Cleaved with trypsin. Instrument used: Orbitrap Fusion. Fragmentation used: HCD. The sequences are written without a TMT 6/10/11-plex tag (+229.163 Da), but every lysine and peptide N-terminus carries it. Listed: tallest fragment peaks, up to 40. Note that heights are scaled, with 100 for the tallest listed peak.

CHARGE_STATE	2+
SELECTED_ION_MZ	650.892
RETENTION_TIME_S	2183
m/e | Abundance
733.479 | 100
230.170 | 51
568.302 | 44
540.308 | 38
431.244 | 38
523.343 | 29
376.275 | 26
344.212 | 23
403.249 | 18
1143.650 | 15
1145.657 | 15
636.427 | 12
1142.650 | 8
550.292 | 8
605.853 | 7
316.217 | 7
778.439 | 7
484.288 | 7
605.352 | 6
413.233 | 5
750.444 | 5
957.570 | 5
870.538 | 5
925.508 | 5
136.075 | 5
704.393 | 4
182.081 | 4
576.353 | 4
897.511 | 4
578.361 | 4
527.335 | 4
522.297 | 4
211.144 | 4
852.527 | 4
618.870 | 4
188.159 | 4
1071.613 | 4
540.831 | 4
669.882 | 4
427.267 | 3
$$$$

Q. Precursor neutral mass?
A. 1299.769 Da, the result of (m/z minus 1.00728) times 2.

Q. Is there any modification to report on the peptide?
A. No.

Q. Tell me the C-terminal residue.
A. Lysine (K)

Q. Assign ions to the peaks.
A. y1 +K at 376.275, y2 +F at 523.343, y3 +L at 636.427, y4 +P at 733.479, y5 +H at 870.538, y6 +S at 957.570, b1 +N at 344.212, b2 +S at 431.244, b3 +H at 568.302, b5 +PL at 778.439, b6 +F at 925.508, b2-H2O at 413.233, b3-H2O at 550.292, a1 at 316.217, a2 at 403.249, a3 at 540.308, a5 at 750.444, a6 at 897.511, internal PL at 211.144, tag ion at 230.170

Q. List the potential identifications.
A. NSHPLFK
Confidence in the match: secure

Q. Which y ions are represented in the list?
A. y1, y2, y3, y4, y5 and y6.

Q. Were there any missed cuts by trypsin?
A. Missed cleavages: none.

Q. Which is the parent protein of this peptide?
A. Cytochrome b (mt:Cyt-b, P18935), residues 7 to 13 (not unique: other genes encoding it, 2).